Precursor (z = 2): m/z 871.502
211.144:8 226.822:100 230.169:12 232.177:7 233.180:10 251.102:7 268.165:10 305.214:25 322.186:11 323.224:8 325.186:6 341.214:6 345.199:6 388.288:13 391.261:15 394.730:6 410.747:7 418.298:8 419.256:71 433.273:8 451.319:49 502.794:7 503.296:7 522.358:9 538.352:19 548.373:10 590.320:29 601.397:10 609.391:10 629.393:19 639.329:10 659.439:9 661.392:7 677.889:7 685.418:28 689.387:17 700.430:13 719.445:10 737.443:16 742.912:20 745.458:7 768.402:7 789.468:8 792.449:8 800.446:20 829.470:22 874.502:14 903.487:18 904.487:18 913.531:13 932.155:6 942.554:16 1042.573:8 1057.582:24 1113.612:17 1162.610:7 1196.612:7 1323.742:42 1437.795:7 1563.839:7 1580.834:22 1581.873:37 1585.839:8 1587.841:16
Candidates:
1. [+304.2071]-NPLAELDFSK[+304.2071] (prob. 0.99)
Elemental formula: C67[13C]14H130N14[15N]4O23
Backbone bonds with an ion: 8 of 9
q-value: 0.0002
Source protein: PLD phosphodiesterase domain-containing protein (Bd1257, Q6MNJ6)
Residues: 336-345
Species: Bdellovibrio bacteriovorus
Observed mass: 1740.989 Da
Order not fixed by the main ion series: P2-L3
Fragment matches: 419.256 is b1 | 451.319 is y1 | 1323.742 is y9 | 685.418 is y3 | 305.214 is tag ion | 1057.582 is b7 | 829.470 is b5 | 800.446 is y4 | 538.352 is y2 | 629.393 is b3 | 1113.612 is y7 | 942.554 is b6 | 391.261 is a1 | 700.430 is b4 | 913.531 is y5 | 601.397 is a3 | 1042.573 is y6
Probably co-isolated: [+304.2071]-NGNVVDYQTGPIIWGEPGTNGQHAFYQLIHQGTK[+304.2071] (5+), giving 590.320 is b3 | 609.391 is y3 | 689.387 is b4 | 737.443 is y4 | 874.502 is y5 | 903.487 is b6

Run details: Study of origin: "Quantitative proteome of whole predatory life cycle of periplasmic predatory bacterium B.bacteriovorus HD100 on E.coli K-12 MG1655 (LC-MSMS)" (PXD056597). The biological source of the sample is Bdellovibrio bacteriovorus HD100. Conditions of this sample: strain: HD100 and K-12 MG1655; material: cell pellet; genotype: wild type; medium: Ca/HEPES buffer. Digested with trypsin. Instrument: Orbitrap Fusion Lumos.